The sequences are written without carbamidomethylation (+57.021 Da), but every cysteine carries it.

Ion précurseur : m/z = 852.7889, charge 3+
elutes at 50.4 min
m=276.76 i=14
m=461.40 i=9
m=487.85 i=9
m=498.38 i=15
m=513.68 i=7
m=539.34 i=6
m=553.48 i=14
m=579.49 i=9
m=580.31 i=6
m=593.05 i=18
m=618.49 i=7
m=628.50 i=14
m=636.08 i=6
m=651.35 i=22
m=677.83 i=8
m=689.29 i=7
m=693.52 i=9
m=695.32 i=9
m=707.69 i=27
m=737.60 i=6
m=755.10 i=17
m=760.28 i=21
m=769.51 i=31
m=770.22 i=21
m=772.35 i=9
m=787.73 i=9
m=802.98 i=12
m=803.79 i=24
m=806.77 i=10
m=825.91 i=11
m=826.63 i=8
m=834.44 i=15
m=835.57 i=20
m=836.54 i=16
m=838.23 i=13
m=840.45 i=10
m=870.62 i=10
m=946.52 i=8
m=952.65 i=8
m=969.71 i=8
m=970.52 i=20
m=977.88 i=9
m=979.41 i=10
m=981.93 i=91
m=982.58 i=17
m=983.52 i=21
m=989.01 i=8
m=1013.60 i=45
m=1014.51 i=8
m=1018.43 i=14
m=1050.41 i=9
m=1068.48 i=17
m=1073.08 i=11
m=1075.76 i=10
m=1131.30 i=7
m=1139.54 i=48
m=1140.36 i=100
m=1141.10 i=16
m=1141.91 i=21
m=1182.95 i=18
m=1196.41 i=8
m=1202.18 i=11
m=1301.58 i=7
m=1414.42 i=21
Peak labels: 618.49 y6, 628.50 y12^2, 651.35 b12^2, 677.83 y13^2, 689.29 y7, 772.35 b14^2, 1013.60 y10, 1014.51 y10 M+1, 1075.76 b21-H2O^2, 1301.58 b12
ID: VVEGFNQTLDVVIEPINAASATLR
Match confidence: very likely
Close rivals: none
Mods: none
Elemental formula: C113H186N30O37
Monoisotopic mass: 2555.3595 Da
Error: -5.7 ppm
Bonds covered: 5 of 23
Residues whose order the peaks leave open: V1-V11, I13-E14, P15-N17, A19-R24

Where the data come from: Species in the dataset: Acetobacterium wieringae and Anaerotignum neopropionicum DSM 3847. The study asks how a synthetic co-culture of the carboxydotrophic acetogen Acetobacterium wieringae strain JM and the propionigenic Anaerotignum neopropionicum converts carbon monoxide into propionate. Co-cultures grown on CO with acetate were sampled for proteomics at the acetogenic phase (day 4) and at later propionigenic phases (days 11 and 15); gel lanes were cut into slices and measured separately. Sample details: strain: Acetobacterium wieringae strain JM + Anaerotignum neopropionicum DSM 3847; material: cell pellet; treatment: carbon monoxide with 20 mM acetate; medium: basal medium with 1 mM formate, 0.1 g/L yeast extract, 20 mM acetate, CO/N2/CO2 (50:30:20) headspace; time: day 4; extract: SDS lysate, in-gel trypsin digest; fraction: gel slice 1. The digesting enzyme was trypsin. Fragmentation: CID; instrument: LTQ Orbitrap. Expect fragment mass errors of up to 0.5 m/z.